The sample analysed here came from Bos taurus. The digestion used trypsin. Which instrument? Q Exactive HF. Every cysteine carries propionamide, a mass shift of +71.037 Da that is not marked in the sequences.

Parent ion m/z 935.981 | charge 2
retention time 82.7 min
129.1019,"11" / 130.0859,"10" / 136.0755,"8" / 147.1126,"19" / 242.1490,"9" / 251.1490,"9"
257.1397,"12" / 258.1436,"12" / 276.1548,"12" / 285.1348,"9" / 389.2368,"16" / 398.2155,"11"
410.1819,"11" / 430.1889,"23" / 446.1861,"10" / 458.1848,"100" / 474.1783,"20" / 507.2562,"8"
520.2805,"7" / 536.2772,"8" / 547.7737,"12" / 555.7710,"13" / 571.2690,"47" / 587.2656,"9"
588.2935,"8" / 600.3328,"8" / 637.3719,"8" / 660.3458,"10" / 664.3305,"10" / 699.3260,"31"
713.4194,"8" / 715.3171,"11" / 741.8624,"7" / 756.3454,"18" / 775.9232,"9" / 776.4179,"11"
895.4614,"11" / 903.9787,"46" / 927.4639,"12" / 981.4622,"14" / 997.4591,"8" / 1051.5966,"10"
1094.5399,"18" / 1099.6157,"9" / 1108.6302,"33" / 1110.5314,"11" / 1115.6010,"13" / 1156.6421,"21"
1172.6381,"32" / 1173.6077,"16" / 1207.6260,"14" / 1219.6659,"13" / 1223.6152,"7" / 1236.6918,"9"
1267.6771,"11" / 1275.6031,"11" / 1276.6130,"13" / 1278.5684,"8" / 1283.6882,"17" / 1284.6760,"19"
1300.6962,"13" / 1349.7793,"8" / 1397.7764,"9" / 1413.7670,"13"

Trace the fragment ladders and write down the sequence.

At charge 2+, a precursor m/z of 935.981 gives a neutral mass of 1869.947 Da.

We read the y series from the C-terminus, starting from water plus a proton (19.018):
y1 147.1126: +128.0948 = K
y2 276.1548: +129.0422 = E
y3 389.2368: +113.0820 = L/I
y4 536.2772: +147.0404 = M(+15.99)
y5 664.3305: +128.0533 = Q
y(n) 1115.6010: +451.2705 = a gap, left open
y(n) 1172.6381: +57.0371 = G
y(n) 1300.6962: +128.0581 = Q
y(n) 1413.7670: +113.0708 = L/I
From: last y ion; to: whole peptide (MH+); difference: 457.19 = a gap, left open

b series, read from the N-terminus, starting from a proton (1.007):
b(n) 458.1848: +457.1775 = a gap, left open
b(n) 571.2690: +113.0842 = L/I
b(n) 699.3260: +128.0570 = Q
b(n) 756.3454: +57.0194 = G
b(n) 981.4622: +225.1168 = a gap (could be P + Q, in either order)
b(n) 1094.5399: +113.0777 = L/I
b(n) 1207.6260: +113.0861 = L/I

So far the sequence reads [gap 457.1775]LQG[gap 225.1168]LLQM[+15.9949]LEK, with masses in place of the unread parts. Mass does not tell L from I, so L stands for either.

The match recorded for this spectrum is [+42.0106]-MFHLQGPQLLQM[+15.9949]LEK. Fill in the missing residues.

Gap 457.1775 -> [+42.0106]-MFH (457.178)
Gap 225.1168 -> PQ (225.111)
Calculated mass 1869.948 Da; observed 1869.947 Da.

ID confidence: firm, 99%
Interpreted peaks:
b3+	458.1848
b4+	571.2690
prec-CH4SO++	903.9787
y10-CH4SO+	1108.6302
y10+	1172.6381
b5+	699.3260
a3+	430.1889
y1+	147.1126
b6+	756.3454
b9+	1094.5399
y3+	389.2368
b8+	981.4622
b10+	1207.6260
y12+	1413.7670
y11+	1300.6962
y9+	1115.6010
y2+	276.1548
b9++	547.7737
y2-H2O+	258.1436
int. FH-CO	257.1397
prec-NH3++	927.4639
y1-H2O+	129.1019
int. FHL	398.2155
y13++ isotope	776.4179
y5+	664.3305
y1-NH3+	130.0859
y11-CH4SO+	1236.6918
int. LQ	242.1490
y13++	775.9232
int. HL	251.1490
int. FH	285.1348
y12-CH4SO+	1349.7793
y4+	536.2772
y5-CH4SO+	600.3328
y6-CH4SO+	713.4194
b12++	741.8624